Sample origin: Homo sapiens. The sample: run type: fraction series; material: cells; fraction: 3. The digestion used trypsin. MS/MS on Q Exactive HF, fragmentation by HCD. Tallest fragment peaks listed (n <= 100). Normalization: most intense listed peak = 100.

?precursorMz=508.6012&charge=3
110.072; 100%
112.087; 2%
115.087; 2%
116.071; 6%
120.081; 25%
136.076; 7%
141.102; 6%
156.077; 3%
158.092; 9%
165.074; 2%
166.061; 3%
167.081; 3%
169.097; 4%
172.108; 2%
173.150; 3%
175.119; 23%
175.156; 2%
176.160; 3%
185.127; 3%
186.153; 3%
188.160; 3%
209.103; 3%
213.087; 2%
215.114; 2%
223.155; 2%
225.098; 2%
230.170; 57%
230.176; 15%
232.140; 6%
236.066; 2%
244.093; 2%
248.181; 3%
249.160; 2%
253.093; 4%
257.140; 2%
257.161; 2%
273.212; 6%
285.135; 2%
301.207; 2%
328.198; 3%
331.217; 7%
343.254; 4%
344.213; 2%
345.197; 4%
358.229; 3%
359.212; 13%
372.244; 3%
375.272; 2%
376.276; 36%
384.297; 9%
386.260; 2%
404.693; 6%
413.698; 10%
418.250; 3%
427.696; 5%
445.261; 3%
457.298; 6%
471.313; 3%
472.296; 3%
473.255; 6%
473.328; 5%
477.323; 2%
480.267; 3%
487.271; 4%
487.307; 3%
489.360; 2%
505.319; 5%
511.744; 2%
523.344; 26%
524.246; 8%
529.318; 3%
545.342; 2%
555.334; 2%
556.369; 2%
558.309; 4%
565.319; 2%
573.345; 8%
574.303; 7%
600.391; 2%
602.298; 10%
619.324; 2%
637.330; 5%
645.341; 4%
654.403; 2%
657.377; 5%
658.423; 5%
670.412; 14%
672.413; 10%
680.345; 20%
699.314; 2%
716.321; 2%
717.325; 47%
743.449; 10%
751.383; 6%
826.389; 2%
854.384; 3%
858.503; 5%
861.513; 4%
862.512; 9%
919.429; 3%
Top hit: (tmt)-ENEDHFFK(tmt)
Posterior probability: 99%
Alternative assignments: none
PTMs: a TMT 6/10/11-plex tag on the N-terminus and a TMT 6/10/11-plex tag on K8
Theoretical neutral mass: 1522.7822 Da
Precursor error: -0.3 ppm
Cleavages seen: 7 of 7
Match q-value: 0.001
Order not fixed by the main ion series: none
Peak annotations: {"y1": 376.276, "y2": 523.344, "y3": 670.412, "b1": 359.212, "b2": 473.255, "b3": 602.298, "b4": 717.325, "b5": 854.384, "b5 2+": 427.696, "b4-H2O": 699.314, "a1": 331.217, "a2": 445.261, "a3": 574.303, "a5": 826.389, "DH-CO internal": 225.098, "NE internal": 244.093, "DH internal": 253.093, "HF-CO internal": 257.140, "HF internal": 285.135, "imm(H)": 110.072, "imm(F)": 120.081, "intact tag": 230.170}